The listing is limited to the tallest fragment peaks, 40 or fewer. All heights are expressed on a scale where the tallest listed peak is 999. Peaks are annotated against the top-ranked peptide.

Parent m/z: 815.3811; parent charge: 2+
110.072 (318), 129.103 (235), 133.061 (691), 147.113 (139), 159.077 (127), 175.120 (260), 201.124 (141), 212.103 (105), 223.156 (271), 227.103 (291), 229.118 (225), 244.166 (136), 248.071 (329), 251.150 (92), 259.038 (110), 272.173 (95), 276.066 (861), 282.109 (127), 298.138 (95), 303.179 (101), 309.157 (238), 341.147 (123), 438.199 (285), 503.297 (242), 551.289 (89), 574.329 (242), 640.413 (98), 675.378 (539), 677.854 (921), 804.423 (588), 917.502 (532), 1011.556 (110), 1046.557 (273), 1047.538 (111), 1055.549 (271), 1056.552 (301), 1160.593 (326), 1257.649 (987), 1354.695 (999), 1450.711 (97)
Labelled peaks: y1 175.120, y3 303.179, y5 503.297, y6 574.329, y7 675.378, y8 804.423, y9 917.502, y10 1046.557, y11 1160.593, y12 1257.649, y13 1354.695, y13++ 677.854, b2 276.066, a2 248.071, AS internal 159.077, SL internal 201.124, PN internal 212.103, PPN internal 309.157, PNE internal 341.147, PPNE internal 438.199
Rank 1: DC(cam)PPNELETASLGAR - 0.99
Monoisotopic mass: 1628.7464 Da; Error: +0.7 ppm; Matched intensity: 68%; Protein match: Zinc finger homeobox protein 4 (ZFHX4, Q86UP3); Measured neutral mass: 1628.748 Da; Residues the ladder does not order: D1-C2, S11-L12, G13-A14

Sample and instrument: Organism: Homo sapiens. Protease used: trypsin. Peptide fragmentation: HCD.